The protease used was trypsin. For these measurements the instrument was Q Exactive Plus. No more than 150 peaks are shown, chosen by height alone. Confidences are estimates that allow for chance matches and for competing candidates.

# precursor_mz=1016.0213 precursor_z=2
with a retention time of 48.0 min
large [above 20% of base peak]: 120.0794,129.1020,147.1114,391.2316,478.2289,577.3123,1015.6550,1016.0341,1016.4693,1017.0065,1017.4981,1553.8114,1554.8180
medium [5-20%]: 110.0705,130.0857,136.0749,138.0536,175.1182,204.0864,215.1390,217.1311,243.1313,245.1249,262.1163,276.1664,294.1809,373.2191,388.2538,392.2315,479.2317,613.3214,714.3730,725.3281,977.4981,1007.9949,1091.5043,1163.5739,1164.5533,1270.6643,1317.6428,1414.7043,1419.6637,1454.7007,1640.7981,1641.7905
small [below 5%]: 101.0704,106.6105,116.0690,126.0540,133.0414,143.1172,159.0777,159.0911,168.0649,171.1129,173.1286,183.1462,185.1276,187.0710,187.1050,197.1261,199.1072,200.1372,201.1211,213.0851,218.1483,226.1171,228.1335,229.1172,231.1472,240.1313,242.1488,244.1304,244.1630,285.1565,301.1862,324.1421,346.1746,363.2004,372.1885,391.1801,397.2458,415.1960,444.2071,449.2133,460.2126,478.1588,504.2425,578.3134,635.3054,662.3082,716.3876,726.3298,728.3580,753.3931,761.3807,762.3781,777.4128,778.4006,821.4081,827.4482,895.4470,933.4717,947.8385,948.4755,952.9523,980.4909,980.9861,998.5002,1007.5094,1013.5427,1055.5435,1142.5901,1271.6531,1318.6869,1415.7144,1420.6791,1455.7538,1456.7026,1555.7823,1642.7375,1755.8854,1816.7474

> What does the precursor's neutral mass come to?
2030.028 Da, which is the difference m/z − 1.00728 multiplied by 2.

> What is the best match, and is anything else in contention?
1. KFSDPSVQSDILHWPFK (confidence 99%)

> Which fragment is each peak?
mz,ion
101.07,imm. Q
110.07,imm. H
120.08,imm. F
129.10,y1-H2O
130.09,y1-NH3
147.11,y1
159.09,imm. W
187.11,internal SV
200.14,internal VQ-CO
201.12,internal DI-CO
213.09,internal DP
228.13,internal VQ
229.12,internal DI
276.17,b2
294.18,y2
324.14,internal HW
346.17,b3-NH3
363.20,b3
373.22,y3-H2O
391.23,y3
392.23,y3 isotope
444.21,internal QSDI
460.21,b4-H2O
478.23,b4
479.23,b4 isotope
577.31,y4
578.31,y4 isotope
662.31,b6
714.37,y5
761.38,b7
762.38,b7 isotope
777.41,y13++
827.45,y6
1007.51,precursor-NH3++
1055.54,y8
1091.50,b10
1142.59,y9
1270.66,y10
1317.64,b12
1454.70,b13
1553.81,y13
1554.82,y13 isotope
1640.80,b14
1641.79,b14 isotope
1755.89,y15